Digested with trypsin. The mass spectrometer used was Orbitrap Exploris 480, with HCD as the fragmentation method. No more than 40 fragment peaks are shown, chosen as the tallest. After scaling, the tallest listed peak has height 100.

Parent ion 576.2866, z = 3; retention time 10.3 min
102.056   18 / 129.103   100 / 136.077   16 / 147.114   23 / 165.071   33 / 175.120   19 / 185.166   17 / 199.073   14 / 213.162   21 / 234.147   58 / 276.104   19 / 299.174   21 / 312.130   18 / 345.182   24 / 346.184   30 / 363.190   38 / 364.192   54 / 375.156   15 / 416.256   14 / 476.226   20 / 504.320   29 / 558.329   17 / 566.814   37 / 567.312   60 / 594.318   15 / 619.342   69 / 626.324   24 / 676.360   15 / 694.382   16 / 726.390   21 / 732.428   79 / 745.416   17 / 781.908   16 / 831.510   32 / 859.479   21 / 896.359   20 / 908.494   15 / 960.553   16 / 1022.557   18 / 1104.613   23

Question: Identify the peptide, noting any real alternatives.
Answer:
#1 M[+15.9949]QTVM[+15.9949]GSEVLDQKTK, very high, 99%

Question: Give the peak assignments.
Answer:
- E immonium, 102.056
- y1-H2O, 129.103
- y1, 147.114
- b2, 276.104
- y7^2, 416.256
- b4, 476.226
- y4, 504.320
- y5, 619.342
- y11^2, 626.324
- y13-CH4SO^2, 694.382
- y13^2, 726.390
- y6, 732.428
- y14-NH3^2, 781.908
- y7, 831.510
- b8, 896.359
- y8, 960.553
- y10, 1104.613

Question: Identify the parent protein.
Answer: Alkylhydroperoxidase AhpD core domain protein (DEACI_0535, A0A8S0VW17), residues 51 to 65.